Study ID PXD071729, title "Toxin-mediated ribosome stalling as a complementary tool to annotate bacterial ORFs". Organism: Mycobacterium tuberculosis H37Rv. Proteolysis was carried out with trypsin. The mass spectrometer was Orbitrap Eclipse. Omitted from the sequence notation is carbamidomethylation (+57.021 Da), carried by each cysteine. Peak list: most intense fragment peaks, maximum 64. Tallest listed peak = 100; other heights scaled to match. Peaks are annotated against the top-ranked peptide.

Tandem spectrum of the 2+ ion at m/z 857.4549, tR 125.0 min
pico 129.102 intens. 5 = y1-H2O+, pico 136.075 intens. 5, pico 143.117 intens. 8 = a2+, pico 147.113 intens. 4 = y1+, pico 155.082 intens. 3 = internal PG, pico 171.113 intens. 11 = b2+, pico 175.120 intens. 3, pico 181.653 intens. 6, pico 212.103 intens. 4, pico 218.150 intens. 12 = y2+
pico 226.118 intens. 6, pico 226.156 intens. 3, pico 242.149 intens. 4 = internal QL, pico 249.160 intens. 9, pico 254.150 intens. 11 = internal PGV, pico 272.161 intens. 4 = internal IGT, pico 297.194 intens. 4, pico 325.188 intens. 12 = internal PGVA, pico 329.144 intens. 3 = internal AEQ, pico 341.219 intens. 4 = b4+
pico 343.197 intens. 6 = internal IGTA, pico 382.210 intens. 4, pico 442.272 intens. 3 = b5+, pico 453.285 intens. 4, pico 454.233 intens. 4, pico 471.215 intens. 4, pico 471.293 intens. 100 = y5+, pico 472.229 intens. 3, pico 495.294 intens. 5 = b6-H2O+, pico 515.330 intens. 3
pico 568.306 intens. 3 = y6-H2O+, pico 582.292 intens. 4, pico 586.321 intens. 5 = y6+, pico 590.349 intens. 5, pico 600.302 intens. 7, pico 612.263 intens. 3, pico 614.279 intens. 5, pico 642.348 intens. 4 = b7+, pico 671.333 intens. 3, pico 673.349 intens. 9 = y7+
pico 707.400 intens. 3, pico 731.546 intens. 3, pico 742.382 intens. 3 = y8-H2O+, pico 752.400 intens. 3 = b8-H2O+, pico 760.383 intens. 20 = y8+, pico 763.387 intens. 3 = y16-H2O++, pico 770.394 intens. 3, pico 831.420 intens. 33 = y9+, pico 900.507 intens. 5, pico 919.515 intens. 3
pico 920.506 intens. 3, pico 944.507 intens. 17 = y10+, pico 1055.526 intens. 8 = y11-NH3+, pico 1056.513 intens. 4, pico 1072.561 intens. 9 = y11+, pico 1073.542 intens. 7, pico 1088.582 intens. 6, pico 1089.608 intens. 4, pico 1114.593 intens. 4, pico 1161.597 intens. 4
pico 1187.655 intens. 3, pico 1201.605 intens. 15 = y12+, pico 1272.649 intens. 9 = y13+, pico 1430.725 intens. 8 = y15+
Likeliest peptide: AVIGTAEQLASSDPGVAK
P(correct): 99%
Mods: none | Chemical formula: C73H124N20O27 | Explained intensity: 71% | Protein: ESX-1 secretion-associated protein EspK (espK, P9WJC1) | Species: Mycobacterium tuberculosis | Observed mass: 1712.895 Da | Order not shown by the fragments: A1-V2, P14-V16